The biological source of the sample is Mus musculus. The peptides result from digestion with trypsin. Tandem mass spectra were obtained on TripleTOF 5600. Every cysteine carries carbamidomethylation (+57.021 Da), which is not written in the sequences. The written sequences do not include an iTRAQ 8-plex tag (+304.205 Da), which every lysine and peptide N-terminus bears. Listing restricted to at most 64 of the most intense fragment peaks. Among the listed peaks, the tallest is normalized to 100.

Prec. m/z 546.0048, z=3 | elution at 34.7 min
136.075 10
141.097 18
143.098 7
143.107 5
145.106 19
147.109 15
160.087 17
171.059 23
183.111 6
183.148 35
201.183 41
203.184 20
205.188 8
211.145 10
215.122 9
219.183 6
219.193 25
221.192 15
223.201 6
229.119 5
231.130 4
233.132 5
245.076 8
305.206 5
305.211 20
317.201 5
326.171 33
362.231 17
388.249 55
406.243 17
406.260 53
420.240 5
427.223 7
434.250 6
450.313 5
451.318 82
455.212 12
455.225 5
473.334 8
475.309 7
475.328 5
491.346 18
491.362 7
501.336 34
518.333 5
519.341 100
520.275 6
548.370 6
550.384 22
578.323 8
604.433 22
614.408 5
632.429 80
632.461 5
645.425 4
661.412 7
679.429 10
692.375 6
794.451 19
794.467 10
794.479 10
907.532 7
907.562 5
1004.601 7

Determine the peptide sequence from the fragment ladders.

The 3+ precursor at m/z 546.0048 corresponds to a neutral mass of 1634.993 Da.

The y series goes from the C-terminus, and its starting value is water plus a proton (19.018):
y1 451.318: +432.300 = K(+304.21)
y2 550.384: +99.066 = V
y3 679.429: +129.045 = E
y4 794.451: +115.022 = D
y5 907.532: +113.081 = L/I
y6 1004.601: +97.069 = P
Difference between MH+ and the last y ion: 631.40 = an unassigned stretch

b ions, from the N-terminus, starting at a proton (1.007):
b1 406.260: +405.253 = T with the terminal +304.21
b2 519.341: +113.081 = L/I
b3 632.429: +113.088 = L/I

This spectrum was matched to TLIPLDEVK, which has a computed mass of 1635.007 Da. Telling L from I takes more than these masses.

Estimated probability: 0.99
Peaks accounted for: 519.341 (b2); 451.318 (y1); 632.429 (b3); 406.260 (b1); 183.148 (IP-CO internal); 501.336 (b2-H2O); 326.171 (PLD internal); 604.433 (a3); 550.384 (y2); 305.211 (cleaved tag); 794.451 (y4); 491.346 (a2); 455.212 (PLDE internal); 211.145 (IP internal); 679.429 (y3); 245.076 (DE internal); 1004.601 (y6); 907.532 (y5); 661.412 (y3-H2O); 229.119 (LD internal); 614.408 (b3-H2O)